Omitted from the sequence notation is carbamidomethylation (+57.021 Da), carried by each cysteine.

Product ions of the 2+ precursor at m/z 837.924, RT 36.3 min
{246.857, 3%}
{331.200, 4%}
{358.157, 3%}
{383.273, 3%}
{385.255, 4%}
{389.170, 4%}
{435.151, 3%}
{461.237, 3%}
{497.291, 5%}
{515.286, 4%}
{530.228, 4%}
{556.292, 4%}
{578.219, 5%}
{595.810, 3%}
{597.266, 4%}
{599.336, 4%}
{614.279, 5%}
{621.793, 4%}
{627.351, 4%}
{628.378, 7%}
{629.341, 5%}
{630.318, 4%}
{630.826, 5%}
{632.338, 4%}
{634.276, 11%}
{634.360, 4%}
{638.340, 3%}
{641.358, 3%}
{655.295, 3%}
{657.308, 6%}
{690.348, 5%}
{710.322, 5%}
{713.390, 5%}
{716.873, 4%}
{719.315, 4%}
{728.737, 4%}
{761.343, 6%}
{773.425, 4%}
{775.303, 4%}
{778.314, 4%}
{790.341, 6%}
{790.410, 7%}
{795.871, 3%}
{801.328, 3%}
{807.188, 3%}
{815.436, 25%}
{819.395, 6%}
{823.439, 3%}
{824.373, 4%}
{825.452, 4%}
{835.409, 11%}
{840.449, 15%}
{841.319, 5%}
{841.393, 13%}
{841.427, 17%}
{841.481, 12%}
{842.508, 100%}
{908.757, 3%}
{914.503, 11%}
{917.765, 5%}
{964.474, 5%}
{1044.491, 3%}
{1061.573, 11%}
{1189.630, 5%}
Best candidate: ALEDGQFVTSNQPIR
ID confidence: fairly high
Other contenders: none close
Mods: none; Chemical formula: C72H115N21O25; Theoretical neutral mass: 1673.8373 Da; Matched intensity: 15%; Cleavages seen: 6 of 14; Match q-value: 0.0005; Order not shown by the fragments: A1-G5, T9-S10, N11-Q12, P13-R15
Peaks accounted for: 385.255 y3, 614.279 b6, 627.351 y5, 761.343 b7, 815.436 y7, 914.503 y8, 1061.573 y9, 1189.630 y10

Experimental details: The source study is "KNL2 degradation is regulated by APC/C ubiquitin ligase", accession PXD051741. Species sampled: Arabidopsis thaliana. Digestion protease: trypsin. Which instrument? maXis.